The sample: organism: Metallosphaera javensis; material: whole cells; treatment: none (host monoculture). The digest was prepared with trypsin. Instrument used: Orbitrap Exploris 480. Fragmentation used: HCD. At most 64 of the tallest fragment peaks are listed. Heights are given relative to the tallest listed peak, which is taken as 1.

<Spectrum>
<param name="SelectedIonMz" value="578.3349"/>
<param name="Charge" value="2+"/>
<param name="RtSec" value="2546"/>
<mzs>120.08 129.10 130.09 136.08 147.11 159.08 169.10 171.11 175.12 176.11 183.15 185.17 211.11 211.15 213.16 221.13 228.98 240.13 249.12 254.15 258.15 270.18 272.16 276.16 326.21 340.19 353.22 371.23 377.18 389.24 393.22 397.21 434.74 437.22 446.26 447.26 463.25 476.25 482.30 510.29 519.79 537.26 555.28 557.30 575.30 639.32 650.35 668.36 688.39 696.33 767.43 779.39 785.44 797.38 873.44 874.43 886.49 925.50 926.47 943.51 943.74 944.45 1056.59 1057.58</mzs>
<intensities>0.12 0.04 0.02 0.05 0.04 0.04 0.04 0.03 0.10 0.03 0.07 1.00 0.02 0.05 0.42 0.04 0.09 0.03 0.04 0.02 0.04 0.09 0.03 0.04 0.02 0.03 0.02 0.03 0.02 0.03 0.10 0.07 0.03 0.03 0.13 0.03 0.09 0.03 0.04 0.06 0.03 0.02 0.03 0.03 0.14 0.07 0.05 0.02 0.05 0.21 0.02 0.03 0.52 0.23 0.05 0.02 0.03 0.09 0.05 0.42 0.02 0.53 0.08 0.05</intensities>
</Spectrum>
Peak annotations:
mz,ion
147.11,y1 +K
276.16,y2 +E
389.24,y3 +I
446.26,y4 +G
575.30,y5 +E
688.39,y6 +I
785.44,y7 +P
393.22,y7²⁺
886.49,y8 +T
943.51,y9 +G
1056.59,y10 +L
213.16,b2 +VL
270.18,b3 +G
371.23,b4 +T
767.43,b8
129.10,y1-H2O
130.09,y1-NH3
258.15,y2-H2O
557.30,y5-H2O
434.74,y8-H2O²⁺
925.50,y9-H2O
926.47,y9-NH3
463.25,y9-H2O²⁺
519.79,y10-H2O²⁺
353.22,b4-H2O
185.17,a2
159.08,int GT
171.11,int LG
183.15,int PI-CO
211.15,int PI
254.15,int LGT-H2O
272.16,int LGT
340.19,int PIE
397.21,int PIEG
510.29,int PIEGI
Possible identities:
#1 VLGTPIEGIEK: 99%
Formula: C52H90N12O17 | Calculated monoisotopic mass: 1154.6547 Da | Error: +0.5 ppm | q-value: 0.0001 | Order taken from the database: none